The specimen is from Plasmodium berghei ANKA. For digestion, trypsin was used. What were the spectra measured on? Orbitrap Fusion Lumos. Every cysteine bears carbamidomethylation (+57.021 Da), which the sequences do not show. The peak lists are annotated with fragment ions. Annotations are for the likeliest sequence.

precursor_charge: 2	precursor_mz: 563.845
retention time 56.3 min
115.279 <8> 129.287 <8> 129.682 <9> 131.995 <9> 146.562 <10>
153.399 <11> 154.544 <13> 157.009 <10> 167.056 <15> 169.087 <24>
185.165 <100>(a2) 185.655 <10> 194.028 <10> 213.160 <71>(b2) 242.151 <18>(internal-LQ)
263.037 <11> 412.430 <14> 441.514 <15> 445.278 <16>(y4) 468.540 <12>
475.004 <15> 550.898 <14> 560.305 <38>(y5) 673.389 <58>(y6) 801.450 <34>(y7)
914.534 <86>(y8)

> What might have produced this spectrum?
1. VILQIDGQLK, high

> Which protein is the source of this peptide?
glutamate synthase (NADH) (PBANKA_1009500, A0A509AMP0), residues 1381 to 1390.

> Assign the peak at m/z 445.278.
mz=445.278; ion=y4; description=the last 4 residues (GQLK), charge 1+